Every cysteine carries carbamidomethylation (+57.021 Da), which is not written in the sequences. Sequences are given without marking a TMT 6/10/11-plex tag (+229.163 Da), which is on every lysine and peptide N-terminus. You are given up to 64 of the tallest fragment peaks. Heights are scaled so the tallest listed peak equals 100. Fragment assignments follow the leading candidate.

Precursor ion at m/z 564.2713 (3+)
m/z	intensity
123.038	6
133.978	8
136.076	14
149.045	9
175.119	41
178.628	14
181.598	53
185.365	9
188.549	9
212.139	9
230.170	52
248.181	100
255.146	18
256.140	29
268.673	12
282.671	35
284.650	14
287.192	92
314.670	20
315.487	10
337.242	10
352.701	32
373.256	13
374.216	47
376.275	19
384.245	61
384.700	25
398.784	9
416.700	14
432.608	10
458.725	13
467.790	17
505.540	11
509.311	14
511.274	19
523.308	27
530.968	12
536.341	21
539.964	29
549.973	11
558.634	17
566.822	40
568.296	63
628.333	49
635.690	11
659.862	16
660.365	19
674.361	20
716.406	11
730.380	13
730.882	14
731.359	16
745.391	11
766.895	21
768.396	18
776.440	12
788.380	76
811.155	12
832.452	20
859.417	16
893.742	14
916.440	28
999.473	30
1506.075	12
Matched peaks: y1 +R (175.119); y4 +GAA (374.216); y5 +H (511.274); y5^2+ (256.140); y6 +G (568.296); y6^2+ (284.650); y7 +Y (731.359); y8 +G (788.380); y9 +A (859.417); y10 +G (916.440); y10^2+ (458.725); b1 +G (287.192); b2 +P (384.245); b4 +PM[Oxidation] (628.333); y11-CH4SO (999.473); b6-CH4SO (768.396); immonium Y (136.076); cleaved tag (230.170)
Candidate sequences:
1. GPPM[Oxidation]M[Oxidation]GAGYGHGAAR: near certain
Mass error: +0.1 ppm; Bond coverage: 11 of 14; Taxon: Rattus norvegicus; Precursor neutral mass: 1689.792 Da; Order not fixed by the main ion series: P3-M4, G12-A14

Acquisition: The sample material stems from Rattus norvegicus. Sample details: material: whole brain. Proteins were subjected to digestion with trypsin. Spectra were recorded on Orbitrap Fusion using HCD fragmentation.